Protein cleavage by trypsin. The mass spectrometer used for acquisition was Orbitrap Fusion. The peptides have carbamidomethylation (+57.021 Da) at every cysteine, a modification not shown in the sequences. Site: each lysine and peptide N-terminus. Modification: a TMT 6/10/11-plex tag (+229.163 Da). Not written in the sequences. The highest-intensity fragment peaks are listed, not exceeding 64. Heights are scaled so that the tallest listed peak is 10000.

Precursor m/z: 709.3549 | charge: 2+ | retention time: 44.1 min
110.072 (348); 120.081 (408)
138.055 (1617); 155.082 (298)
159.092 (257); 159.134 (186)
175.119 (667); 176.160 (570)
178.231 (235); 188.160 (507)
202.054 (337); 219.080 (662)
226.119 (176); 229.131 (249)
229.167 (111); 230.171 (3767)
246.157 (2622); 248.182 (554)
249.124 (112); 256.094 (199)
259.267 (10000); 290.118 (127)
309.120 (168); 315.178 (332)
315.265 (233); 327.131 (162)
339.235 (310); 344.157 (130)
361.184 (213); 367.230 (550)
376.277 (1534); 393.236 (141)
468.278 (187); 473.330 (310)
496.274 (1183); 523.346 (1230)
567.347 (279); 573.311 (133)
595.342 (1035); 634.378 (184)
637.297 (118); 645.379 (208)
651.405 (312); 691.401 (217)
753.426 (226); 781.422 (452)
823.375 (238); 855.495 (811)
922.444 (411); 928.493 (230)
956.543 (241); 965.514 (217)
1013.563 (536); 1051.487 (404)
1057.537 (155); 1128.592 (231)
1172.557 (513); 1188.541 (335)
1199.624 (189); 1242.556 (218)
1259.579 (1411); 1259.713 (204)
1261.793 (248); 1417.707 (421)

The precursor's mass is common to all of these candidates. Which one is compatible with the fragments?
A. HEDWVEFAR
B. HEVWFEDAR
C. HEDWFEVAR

B. A count of matched b and y ions gives 7 for A, 14 for B and 7 for C.

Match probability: 99%
Interpreted peaks: 175.119 [y1+] | 246.157 [y2+] | 361.184 [y3+] | 637.297 [y5+] | 823.375 [y6+] | 922.444 [y7+] | 1051.487 [y8+] | 367.230 [b1+] | 496.274 [b2+] | 595.342 [b3+] | 781.422 [b4+] | 928.493 [b5+] | 1057.537 [b6+] | 1172.557 [b7+] | 229.131 [y2-NH3+] | 344.157 [y3-NH3+] | 339.235 [a1+] | 468.278 [a2+] | 567.347 [a3+] | 753.426 [a4+] | 1417.707 [parent+] | 110.072 [imm(H)] | 120.081 [imm(F)] | 159.092 [imm(W)] | 230.171 [tag ion]